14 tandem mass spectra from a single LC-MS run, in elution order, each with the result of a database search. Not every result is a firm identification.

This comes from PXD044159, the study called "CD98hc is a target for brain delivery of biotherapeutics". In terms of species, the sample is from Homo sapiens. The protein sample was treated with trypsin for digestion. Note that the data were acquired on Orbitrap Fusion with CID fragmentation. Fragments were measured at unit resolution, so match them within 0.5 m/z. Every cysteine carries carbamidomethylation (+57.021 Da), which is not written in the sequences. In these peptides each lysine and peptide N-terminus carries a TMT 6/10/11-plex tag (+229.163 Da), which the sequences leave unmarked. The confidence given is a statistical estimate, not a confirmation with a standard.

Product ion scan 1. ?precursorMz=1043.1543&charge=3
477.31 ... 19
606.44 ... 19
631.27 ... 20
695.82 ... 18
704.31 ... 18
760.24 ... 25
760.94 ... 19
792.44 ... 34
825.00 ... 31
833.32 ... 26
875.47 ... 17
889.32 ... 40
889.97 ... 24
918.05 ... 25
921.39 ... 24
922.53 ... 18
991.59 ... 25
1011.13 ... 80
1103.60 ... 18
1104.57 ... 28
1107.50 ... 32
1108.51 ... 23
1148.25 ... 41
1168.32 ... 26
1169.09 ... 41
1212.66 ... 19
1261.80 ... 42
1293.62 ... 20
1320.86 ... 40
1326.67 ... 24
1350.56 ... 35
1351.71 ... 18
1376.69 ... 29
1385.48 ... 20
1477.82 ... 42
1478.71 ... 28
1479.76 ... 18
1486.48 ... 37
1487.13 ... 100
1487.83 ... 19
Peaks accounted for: y2+ +TK at 477.31, y3+ +E at 606.44, y5+ +GE at 792.44, y6+ +E at 921.39, y8+ +GE at 1107.50, y10+ +GE at 1293.62, y11+ +G at 1350.56, y17++ at 1148.25, y18++ +E at 1212.66, y20++ +SE at 1320.86, y21++ +E at 1385.48, b4+ at 704.31, b5+ +E at 833.32, b7++ +AK at 631.27, b8++ +E at 695.82, b10++ +EE at 825.00, b11++ +E at 889.32, b12++ +G at 918.05, b14++ +GE at 1011.13, b17++ +GEE at 1168.32, b19++ +GE at 1261.80, b21++ +ET at 1376.69, y16-H2O++ at 1103.60, y8+ 13C at 1108.51, y11+ 13C at 1351.71
Peptide: EESEEAKEEEEGGEGEEGEETK (almost certain, 99%)
Calculated monoisotopic mass: 3126.4457 Da | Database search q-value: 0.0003 | Source protein: Neurofilament light polypeptide (NEFL, P07196) | Residues: 500-521 | Precursor neutral mass: 3126.441 Da | Order not fixed by the main ion series: S3-E4, A6-K7, G13-E14, G15-E16, G18-E19

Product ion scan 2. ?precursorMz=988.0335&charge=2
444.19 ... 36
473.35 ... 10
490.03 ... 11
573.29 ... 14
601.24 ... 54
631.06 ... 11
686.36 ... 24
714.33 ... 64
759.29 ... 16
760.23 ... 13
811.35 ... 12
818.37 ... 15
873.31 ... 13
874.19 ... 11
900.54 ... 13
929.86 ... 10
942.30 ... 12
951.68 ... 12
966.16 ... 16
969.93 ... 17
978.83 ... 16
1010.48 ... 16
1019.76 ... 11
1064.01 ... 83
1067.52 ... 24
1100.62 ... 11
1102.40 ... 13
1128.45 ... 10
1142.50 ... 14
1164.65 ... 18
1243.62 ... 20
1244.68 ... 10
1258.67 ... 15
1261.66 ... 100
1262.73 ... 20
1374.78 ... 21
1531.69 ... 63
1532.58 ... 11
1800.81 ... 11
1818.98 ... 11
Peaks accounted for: y4+ at 444.19, y8+ at 873.31, y9+ +H at 1010.48, y10+ +G at 1067.52, y11+ +P at 1164.65, y12+ +P at 1261.66, y13+ +L at 1374.78, b3+ +EGG at 473.35, b4+ +Q at 601.24, b5+ +L at 714.33, b6+ +P at 811.35, b9+ +PGH at 1102.40, b13+ at 1531.69, b16+ +GVL at 1800.81, y12-H2O+ at 1243.62, a4+ at 573.29, a5+ at 686.36, parent-H2O++ at 978.83, y12-H2O+ 13C at 1244.68, y12+ 13C at 1262.73, b13+ 13C at 1532.58
Peptide: EGGQLPPGHSVQDGVLR (almost certain, 99%)
Calculated monoisotopic mass: 1974.0486 Da | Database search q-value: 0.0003 | Source protein: Basement membrane-specific heparan sulfate proteoglycan core protein (HSPG2, P98160) | Residues: 3436-3452 | Precursor neutral mass: 1974.052 Da | Order not fixed by the main ion series: E1-G3, S10-D13, G14-L16

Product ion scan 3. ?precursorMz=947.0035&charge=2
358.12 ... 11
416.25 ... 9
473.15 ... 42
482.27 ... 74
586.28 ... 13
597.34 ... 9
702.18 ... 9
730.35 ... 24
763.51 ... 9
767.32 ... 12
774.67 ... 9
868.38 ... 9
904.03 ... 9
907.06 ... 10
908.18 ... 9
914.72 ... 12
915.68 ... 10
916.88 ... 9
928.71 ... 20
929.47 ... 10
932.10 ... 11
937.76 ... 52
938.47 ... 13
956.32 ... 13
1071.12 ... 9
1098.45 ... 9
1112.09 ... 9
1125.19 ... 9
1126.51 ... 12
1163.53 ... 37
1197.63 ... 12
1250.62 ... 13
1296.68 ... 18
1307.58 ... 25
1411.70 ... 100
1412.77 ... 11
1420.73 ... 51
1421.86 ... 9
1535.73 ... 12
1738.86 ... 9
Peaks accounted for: y4+ at 482.27, y5+ +D at 597.34, y7+ +AV at 767.32, y11+ at 1163.53, y12+ +S at 1250.62, y13+ +G at 1307.58, y14+ +L at 1420.73, y15+ +D at 1535.73, b1+ +Q at 358.12, b2+ +D at 473.15, b3+ +L at 586.28, b5+ +GS at 730.35, b7+ +PE at 956.32, b9+ +GI at 1126.51, b10+ +A at 1197.63, b11+ +V at 1296.68, b12+ +D at 1411.70, parent-H2O++ at 937.76, b12+ 13C at 1412.77, y14+ 13C at 1421.86
Peptide: QDLGSPEGIAVDHLGR (almost certain, 99%)
Calculated monoisotopic mass: 1891.9955 Da | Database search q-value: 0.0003 | Source protein: Nidogen-1 (NID1, P14543) | Residues: 1018-1033 | Precursor neutral mass: 1891.992 Da | Order not fixed by the main ion series: P6-E7, G8-I9, H13-R16

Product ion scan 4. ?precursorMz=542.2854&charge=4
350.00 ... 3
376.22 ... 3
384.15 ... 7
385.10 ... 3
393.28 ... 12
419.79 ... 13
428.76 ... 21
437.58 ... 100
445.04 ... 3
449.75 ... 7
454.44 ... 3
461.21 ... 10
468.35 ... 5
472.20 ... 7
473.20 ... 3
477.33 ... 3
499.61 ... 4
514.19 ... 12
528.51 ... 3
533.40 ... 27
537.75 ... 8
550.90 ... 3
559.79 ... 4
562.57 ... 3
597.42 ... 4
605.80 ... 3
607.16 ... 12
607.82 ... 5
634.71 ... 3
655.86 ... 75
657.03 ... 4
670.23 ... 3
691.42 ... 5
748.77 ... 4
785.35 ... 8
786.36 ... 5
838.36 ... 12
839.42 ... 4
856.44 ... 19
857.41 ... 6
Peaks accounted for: y1+ +K at 376.22, y7++ at 514.19, y8++ +W at 607.16, y9++ +P at 655.86, y9+++ at 437.58, y10++ +A at 691.42, y10+++ at 461.21, y11++ +D at 748.77, y12+++ +T at 533.40, b2+ +EI at 472.20, b5+ +PTD at 785.35, b5++ at 393.28, b6+ +A at 856.44, b6++ at 428.76, b13++ or b6-H2O+ at 838.36, b5+ 13C at 786.36, b6+ 13C at 857.41
Peptide: EIPTDAPWEAQHADK (almost certain, 99%)
Calculated monoisotopic mass: 2165.1159 Da | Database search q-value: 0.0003 | Source protein: Amine oxidase [flavin-containing] A (MAOA, P21397) | Residues: 137-151 | Precursor neutral mass: 2165.112 Da | Order not fixed by the main ion series: E1-I2, E9-D14

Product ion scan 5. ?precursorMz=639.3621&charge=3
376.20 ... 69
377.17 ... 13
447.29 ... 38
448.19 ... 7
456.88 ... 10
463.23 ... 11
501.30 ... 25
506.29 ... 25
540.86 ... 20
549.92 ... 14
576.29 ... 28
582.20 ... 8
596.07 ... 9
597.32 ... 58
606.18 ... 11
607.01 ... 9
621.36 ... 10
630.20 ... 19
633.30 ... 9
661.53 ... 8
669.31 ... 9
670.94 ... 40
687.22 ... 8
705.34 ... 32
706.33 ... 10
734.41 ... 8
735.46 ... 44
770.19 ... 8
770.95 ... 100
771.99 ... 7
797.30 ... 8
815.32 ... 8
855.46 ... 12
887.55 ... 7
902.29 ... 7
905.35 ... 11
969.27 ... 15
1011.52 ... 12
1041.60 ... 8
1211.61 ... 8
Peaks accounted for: y1+ +K at 376.20, y2+ +A at 447.29, y3+ +E at 576.29, y4+ +E at 705.34, y6+ +SL at 905.35, y9++ +EGV at 596.07, b3+ +ATV at 501.30, b5+ +PA at 669.31, b7+ +GE at 855.46, b8++ +G at 456.88, b9+ +V at 1011.52, b9++ at 506.29, b10++ +S at 549.92, b11+ +L at 1211.61, b11++ at 606.18, b12++ +E at 670.94, b13++ +E at 735.46, b14++ +A at 770.95, y4-H2O+ at 687.22, y6-H2O+ at 887.55, b10-H2O++ at 540.86, b11-H2O++ at 597.32, parent-H2O+++ at 633.30, y1+ 13C at 377.17, y2+ 13C at 448.19, y4+ 13C at 706.33
Peptide: ATVPAGEGVSLEEAK (almost certain, 99%)
Calculated monoisotopic mass: 1915.0668 Da | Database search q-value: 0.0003 | Source protein: Amphiphysin (AMPH, P49418) | Residues: 497-511 | Precursor neutral mass: 1915.064 Da | Order not fixed by the main ion series: A1-V3, P4-A5

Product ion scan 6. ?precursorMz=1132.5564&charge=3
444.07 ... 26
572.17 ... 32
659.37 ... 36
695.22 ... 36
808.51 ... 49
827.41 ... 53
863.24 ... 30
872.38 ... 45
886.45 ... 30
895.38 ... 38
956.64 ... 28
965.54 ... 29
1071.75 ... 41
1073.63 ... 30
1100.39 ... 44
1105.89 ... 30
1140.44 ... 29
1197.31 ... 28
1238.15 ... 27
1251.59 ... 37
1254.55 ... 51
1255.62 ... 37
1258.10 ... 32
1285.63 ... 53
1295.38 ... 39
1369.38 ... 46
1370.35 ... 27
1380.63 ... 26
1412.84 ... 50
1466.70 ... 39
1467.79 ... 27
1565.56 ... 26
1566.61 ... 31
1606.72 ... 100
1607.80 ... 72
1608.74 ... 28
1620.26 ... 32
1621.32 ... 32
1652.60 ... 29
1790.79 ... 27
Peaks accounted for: y4+ at 695.22, y5+ +I at 808.51, y9+ at 1251.59, y10+ +E at 1380.63, y12+ +PE at 1606.72, y13++ +H at 872.38, y15++ +VS at 965.54, y17++ +PD at 1071.75, y23++ at 1369.38, y24++ +S at 1412.84, b2+ +DV at 444.07, b3+ +Q at 572.17, b4+ +S at 659.37, b6+ +PA at 827.41, b9+ +PSE at 1140.44, b10+ +N at 1254.55, b12+ +PD at 1466.70, b13+ +V at 1565.56, b14+ +S at 1652.60, b15++ +H at 895.38, b21++ at 1238.15, y15-H2O++ at 956.64, b15-H2O++ at 886.45, b10+ 13C at 1255.62, b12+ 13C at 1467.79, b13+ 13C at 1566.61, y12+ 13C at 1607.80
Peptide: DVQSPAPSENPDVSHPEEESNIIMSTK (almost certain, 99%)
Calculated monoisotopic mass: 3394.6604 Da | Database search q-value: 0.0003 | Source protein: Thiamine transporter 2 (SLC19A3, Q9BZV2) | Residues: 469-495 | Precursor neutral mass: 3394.647 Da | Order not fixed by the main ion series: D1-V2, P5-A6, P7-E9, P11-D12, P16-E17, E19-N21, M24-K27

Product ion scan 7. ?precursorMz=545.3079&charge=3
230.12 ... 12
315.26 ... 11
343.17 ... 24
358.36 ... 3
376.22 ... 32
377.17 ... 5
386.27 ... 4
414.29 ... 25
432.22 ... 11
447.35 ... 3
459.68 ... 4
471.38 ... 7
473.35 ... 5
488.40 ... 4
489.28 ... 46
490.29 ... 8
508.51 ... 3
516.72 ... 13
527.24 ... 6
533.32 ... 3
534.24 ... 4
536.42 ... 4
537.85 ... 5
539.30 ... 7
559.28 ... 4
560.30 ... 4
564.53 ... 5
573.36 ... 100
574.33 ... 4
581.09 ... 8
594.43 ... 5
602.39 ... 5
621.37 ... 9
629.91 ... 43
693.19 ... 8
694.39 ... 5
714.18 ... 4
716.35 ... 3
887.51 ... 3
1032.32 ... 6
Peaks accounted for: y1+ +K at 376.22, y2+ +A at 447.35, y8++ at 516.72, y9++ +E at 581.09, b2+ +DQ at 473.35, b3+ +E at 602.39, b4+ +N at 716.35, b9++ at 594.43, b10++ +A at 629.91, y1-H2O+ at 358.36, y1+ 13C at 377.17
Peptide: DQENLVASTAK (about even, 60%)
Precursor neutral mass: 1632.902 Da

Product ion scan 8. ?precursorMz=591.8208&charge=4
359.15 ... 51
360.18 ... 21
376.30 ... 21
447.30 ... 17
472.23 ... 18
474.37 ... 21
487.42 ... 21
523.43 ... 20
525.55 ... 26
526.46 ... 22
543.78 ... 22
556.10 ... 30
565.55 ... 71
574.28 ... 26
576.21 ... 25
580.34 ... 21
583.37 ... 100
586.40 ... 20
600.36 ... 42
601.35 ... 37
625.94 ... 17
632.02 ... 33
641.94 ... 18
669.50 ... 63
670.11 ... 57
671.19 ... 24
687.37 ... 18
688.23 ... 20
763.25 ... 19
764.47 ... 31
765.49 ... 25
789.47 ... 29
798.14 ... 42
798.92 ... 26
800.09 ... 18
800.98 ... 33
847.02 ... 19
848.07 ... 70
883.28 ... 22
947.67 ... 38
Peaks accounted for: y4+ at 472.23, y5+ +Q at 600.36, y18+++ at 669.50, b12++ at 798.14, b14++ +VA at 883.28, y3+ or b1+ at 359.15
Peptide: ETIELVHTEPTDVAQLPSR (highly likely, 90%)
Calculated monoisotopic mass: 2363.2535 Da | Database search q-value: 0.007 | Source protein: Twinfilin-2 (TWF2, Q6IBS0) | Residues: 210-228 | Precursor neutral mass: 2363.254 Da | Order not fixed by the main ion series: T2-D12, V13-A14, L16-R19

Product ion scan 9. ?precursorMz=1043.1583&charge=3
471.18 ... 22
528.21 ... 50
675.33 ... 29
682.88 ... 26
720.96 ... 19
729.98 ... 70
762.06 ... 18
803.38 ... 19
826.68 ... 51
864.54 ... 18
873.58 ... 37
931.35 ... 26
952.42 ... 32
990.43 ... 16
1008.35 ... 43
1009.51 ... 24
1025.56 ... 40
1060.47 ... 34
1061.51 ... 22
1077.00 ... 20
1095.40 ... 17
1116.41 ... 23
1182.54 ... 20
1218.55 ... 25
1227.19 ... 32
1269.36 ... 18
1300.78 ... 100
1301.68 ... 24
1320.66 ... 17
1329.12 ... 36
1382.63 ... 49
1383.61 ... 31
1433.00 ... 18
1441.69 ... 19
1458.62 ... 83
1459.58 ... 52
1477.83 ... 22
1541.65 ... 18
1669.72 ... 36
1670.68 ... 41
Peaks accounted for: y5+ at 471.18, y6+ +G at 528.21, y7+ +F at 675.33, y8+ +Q at 803.38, y9+ +Q at 931.35, y10+ +E at 1060.47, y14+ at 1458.62, y14++ at 729.98, y17++ +GTE at 873.58, b8+ at 1008.35, b9+ +S at 1095.40, b10+ +S at 1182.54, b12+ +SI at 1382.63, b15+ +GTE at 1669.72, b22++ at 1227.19, b23++ +F at 1300.78, b24++ +G at 1329.12, b27++ +PGA at 1441.69, y14-H2O++ at 720.96, y17-H2O++ at 864.54, b8-H2O+ at 990.43, b14-H2O++ at 762.06, b19-H2O++ at 1025.56, b22-H2O++ or b22-NH3++ at 1218.55, b8+ 13C at 1009.51, y10+ 13C at 1061.51, b12+ 13C at 1383.61, y14+ 13C at 1459.58
Peptide: GESFDSGVSSSIGTEPDSVEQQFGPGAAR (highly likely, 90%)
Calculated monoisotopic mass: 3126.4581 Da | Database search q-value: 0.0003 | Source protein: Zinc finger and BTB domain-containing protein 20 (ZBTB20, Q9HC78) | Residues: 372-400 | Precursor neutral mass: 3126.453 Da | Order not fixed by the main ion series: G1-V8, S11-I12, G13-E15, P16-V19, P25-A27, A28-R29

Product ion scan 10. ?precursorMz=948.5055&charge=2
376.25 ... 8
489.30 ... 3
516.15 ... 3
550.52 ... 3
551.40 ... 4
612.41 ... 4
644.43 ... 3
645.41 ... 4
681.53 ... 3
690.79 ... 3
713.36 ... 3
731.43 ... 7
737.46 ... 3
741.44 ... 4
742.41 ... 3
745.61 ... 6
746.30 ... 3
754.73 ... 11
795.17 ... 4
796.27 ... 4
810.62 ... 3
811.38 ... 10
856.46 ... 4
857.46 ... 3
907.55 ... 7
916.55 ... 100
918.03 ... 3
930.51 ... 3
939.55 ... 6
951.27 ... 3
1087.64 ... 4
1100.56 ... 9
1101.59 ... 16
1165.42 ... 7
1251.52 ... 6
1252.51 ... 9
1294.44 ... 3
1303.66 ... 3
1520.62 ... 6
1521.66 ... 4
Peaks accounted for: y1+ +K at 376.25, y2+ +L at 489.30, y4+ +EI at 731.43, y7+ +QLD at 1087.64, y9+ +SE at 1303.66, b8+ at 1165.42, b9+ +E at 1294.44, b11+ +IL at 1520.62, y4-H2O+ at 713.36, parent-H2O++ at 939.55, b11+ 13C at 1521.66
Peptide: DM(+15.99)TSEQLDEILK (highly likely, 90%)
Calculated monoisotopic mass: 1894.9963 Da | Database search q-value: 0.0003 | Source protein: Sodium/potassium-transporting ATPase subunit alpha-2 (ATP1A2, P50993) | Residues: 669-680 | Precursor neutral mass: 1894.996 Da | Order not fixed by the main ion series: D1-T3, S4-E5, Q6-D8

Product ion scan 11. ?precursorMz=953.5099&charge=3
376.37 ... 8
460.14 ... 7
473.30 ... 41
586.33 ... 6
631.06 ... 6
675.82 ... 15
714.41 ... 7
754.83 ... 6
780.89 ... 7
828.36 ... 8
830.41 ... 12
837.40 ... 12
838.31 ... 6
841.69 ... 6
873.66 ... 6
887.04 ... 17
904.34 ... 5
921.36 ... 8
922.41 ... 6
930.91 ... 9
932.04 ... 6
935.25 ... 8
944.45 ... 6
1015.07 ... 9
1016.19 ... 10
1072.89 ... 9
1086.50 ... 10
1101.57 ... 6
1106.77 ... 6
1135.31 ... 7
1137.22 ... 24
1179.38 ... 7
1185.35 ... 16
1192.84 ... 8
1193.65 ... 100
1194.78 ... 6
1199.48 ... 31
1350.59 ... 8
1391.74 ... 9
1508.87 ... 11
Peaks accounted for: y1+ +K at 376.37, y2+ +P at 473.30, y3+ +I at 586.33, y5+ +GA at 714.41, y8+ +EEN at 1086.50, y12+ at 1508.87, y12++ at 754.83, y16++ at 930.91, y18++ +PA at 1015.07, b2+ +DD at 460.14, b6+ at 830.41, b9+ +PAH at 1135.31, b12+ +SGA at 1350.59, b12++ at 675.82, b14++ +PL at 780.89, b15++ +L at 837.40, b16++ +V at 887.04, b18++ +EE at 1016.19, b19++ +N at 1072.89, b20++ +G at 1101.57, b21++ +A at 1137.22, b22++ +I at 1193.65, y9+ or b22-NH3++ at 1185.35
Peptide: DDGEALPAHSGAPLLVEENGAIPK (almost certain, 99%)
Calculated monoisotopic mass: 2857.5227 Da | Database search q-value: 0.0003 | Source protein: Carboxy-terminal domain RNA polymerase II polypeptide A small phosphatase 1 (CTDSP1, Q9GZU7) | Residues: 49-72 | Precursor neutral mass: 2857.508 Da | Order not fixed by the main ion series: D1-D2, G3-L6, P7-A8, S10-A12, P13-L14

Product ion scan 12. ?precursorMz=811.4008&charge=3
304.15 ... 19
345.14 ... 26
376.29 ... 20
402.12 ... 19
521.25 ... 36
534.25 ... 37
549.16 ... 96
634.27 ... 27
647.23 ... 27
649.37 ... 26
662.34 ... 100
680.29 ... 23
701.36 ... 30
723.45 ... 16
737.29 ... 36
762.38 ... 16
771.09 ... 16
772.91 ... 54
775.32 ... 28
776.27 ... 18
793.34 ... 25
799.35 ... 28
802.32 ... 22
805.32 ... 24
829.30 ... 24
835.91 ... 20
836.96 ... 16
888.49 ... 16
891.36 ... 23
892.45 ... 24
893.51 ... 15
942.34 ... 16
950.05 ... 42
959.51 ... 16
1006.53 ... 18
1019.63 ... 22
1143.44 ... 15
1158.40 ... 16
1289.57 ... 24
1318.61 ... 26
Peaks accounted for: y1+ +K at 376.29, y3+ +SA at 534.25, y4+ +D at 649.37, y5+ +L at 762.38, y6+ +E at 891.36, y7+ +D at 1006.53, y8+ +H at 1143.44, y12++ at 802.32, b1+ +D at 345.14, b4+ +LQD at 701.36, b5+ +Q at 829.30, b6+ +L at 942.34, b8+ +SE at 1158.40, b9+ +M at 1289.57, b12++ +HDE at 835.91, b13++ +L at 892.45, b14++ +D at 950.05, y12-H2O++ at 793.34, y11-H2O++ or y11-NH3++ at 737.29, parent-H2O+++ at 805.32
Peptide: DLQDQLSEMHDELDSAK (almost certain, 99%)
Calculated monoisotopic mass: 2431.1943 Da | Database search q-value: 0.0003 | Source protein: Cingulin-like protein 1 (CGNL1, Q0VF96) | Residues: 702-718 | Precursor neutral mass: 2431.181 Da | Order not fixed by the main ion series: L2-D4, S7-E8, S15-A16

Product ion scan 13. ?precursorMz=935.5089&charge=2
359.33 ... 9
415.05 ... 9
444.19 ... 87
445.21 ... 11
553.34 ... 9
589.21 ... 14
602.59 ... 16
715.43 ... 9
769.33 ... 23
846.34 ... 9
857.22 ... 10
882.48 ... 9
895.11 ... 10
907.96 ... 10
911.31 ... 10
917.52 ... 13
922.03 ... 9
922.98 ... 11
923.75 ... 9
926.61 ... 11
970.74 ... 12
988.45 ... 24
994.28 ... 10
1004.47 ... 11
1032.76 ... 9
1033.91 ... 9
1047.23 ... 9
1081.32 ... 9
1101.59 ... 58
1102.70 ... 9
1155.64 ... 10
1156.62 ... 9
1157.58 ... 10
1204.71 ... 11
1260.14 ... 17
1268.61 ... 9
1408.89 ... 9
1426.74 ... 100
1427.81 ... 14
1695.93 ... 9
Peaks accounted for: y4+ at 444.19, y7+ +PLD at 769.33, y8+ +L at 882.48, y12+ at 1268.61, b1+ +E at 359.33, b8+ at 988.45, b9+ +L at 1101.59, b12+ +PLD at 1426.74, b15+ +PGD at 1695.93, parent-H2O++ at 926.61, y4+ 13C at 445.21, b9+ 13C at 1102.70, b12+ 13C at 1427.81
Peptide: EAATSSVLLPLDPGDR (highly likely, 90%)
Calculated monoisotopic mass: 1869.0046 Da | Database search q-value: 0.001 | Source protein: Cerebellin-3 (CBLN3, Q6UW01) | Residues: 163-178 | Precursor neutral mass: 1869.003 Da | Order not fixed by the main ion series: A2-T4, S5-L8, P10-D12, P13-D15

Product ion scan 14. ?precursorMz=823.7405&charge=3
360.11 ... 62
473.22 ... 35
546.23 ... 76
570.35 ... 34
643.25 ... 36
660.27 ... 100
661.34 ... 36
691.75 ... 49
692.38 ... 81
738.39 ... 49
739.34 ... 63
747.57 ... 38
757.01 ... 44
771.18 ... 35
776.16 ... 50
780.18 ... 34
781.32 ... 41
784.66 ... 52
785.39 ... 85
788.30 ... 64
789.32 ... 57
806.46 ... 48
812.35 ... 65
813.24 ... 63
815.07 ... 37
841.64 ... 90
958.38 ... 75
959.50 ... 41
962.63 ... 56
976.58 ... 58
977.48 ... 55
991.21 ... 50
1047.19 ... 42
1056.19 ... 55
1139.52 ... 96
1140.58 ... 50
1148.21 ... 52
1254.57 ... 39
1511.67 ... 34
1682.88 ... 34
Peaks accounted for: y3+ +GQR at 360.11, y5+ +GE at 546.23, y6+ +N at 660.27, y7+ +Q at 788.30, y9+ +GL at 958.38, b6+ at 976.58, b7+ +Y at 1139.52, b9++ +NE at 691.75, b10+ +E at 1511.67, b11++ +G at 784.66, b12++ +L at 841.64, b14++ +QN at 962.63, b15++ +G at 991.21, b18++ +EGQ at 1148.21, y13++ or b10-H2O++ at 747.57, y6+ 13C at 661.34, y9+ 13C at 959.50, b7+ 13C at 1140.58
Peptide: LLIDEYYNEEGLQNGEGQR (highly likely, 90%)
Calculated monoisotopic mass: 2468.2022 Da | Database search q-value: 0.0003 | Source protein: Protein 4.2 (EPB42, P16452) | Residues: 302-320 | Precursor neutral mass: 2468.200 Da | Order not fixed by the main ion series: L1-Y6, N8-E9, G17-Q18